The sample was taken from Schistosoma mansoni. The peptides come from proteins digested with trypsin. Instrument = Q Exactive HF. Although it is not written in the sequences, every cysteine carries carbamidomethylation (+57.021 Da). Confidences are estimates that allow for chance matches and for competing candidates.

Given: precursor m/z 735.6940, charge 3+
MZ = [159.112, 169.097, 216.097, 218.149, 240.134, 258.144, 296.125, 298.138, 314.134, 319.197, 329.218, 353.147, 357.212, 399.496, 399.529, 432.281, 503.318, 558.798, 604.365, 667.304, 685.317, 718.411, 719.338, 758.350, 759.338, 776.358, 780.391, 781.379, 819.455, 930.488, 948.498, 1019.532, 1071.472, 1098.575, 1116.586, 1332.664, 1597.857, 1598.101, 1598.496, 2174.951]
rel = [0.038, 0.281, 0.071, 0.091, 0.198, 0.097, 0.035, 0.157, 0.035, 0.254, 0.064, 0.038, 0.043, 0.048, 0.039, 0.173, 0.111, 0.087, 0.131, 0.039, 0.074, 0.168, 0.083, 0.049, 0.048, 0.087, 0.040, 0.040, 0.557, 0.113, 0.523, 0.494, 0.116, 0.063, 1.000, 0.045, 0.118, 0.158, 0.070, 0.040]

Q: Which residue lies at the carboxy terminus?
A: K, that is, lysine.

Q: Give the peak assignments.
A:
m/z 218.149: y_2
m/z 319.197: y_3
m/z 432.281: y_4
m/z 503.318: y_5
m/z 604.365: y_6
m/z 718.411: y_7
m/z 819.455: y_8
m/z 948.498: y_9
m/z 1019.532: y_10
m/z 1116.586: y_11
m/z 558.798: y_11(2+)
m/z 1332.664: y_13
m/z 258.144: b_3
m/z 357.212: b_4
m/z 719.338: b_7
m/z 776.358: b_8
m/z 930.488: y_9-H2O
m/z 1098.575: y_11-H2O
m/z 169.097: b_2-H2O
m/z 240.134: b_3-H2O
m/z 758.350: b_8-H2O
m/z 759.338: b_8-NH3
m/z 1071.472: b_11-H2O
m/z 159.112: a_2
m/z 329.218: a_4
m/z 216.097: internal-NT
m/z 296.125: internal-PSE-H2O
m/z 298.138: internal-EPA
m/z 314.134: internal-PSE

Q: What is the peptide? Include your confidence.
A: VSAVNTM(ox)GPSEPAETNTAITAK
Estimated confidence: 0.99

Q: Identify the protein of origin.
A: non-specific serine/threonine protein kinase (A0A5K4ELN3), residues 2742 to 2763 (other genes whose proteins hold it: 1).